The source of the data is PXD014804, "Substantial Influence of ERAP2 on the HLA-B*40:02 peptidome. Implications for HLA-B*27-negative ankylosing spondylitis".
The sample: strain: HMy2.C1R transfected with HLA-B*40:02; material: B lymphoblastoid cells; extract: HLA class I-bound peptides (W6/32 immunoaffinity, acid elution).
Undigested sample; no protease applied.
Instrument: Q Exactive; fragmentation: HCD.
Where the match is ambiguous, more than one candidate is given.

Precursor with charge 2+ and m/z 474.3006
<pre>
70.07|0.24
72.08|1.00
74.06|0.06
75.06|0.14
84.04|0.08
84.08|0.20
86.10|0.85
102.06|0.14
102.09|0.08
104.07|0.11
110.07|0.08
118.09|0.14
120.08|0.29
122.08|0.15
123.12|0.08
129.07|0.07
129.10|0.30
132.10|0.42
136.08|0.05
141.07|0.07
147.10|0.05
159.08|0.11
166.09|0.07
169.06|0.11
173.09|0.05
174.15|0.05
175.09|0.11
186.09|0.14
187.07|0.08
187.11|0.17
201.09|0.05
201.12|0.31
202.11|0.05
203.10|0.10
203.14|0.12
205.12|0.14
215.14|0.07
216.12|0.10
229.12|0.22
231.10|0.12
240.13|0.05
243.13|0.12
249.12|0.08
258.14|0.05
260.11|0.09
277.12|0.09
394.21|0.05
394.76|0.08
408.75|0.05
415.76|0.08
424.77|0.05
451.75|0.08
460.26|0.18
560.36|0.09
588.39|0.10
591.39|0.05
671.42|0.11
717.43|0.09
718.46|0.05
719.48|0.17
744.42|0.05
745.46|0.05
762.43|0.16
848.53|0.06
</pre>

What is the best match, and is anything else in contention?
1. VEKKFLAL | 98%

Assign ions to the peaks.
72.08	imm V
84.04	imm E-H2O
84.08	imm K-NH3
86.10	imm L/I
102.06	imm E
120.08	imm F
132.10	y(1)
201.12	a(2)
203.14	y(2)
229.12	b(2)
240.13	internal EK-H2O
258.14	internal EK
408.75	b(7) 2+
415.76	y(7)-H2O 2+
424.77	y(7) 2+
591.39	y(5)
719.48	y(6)
745.46	b(6)
848.53	y(7)

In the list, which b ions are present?
b2, b6 and b7.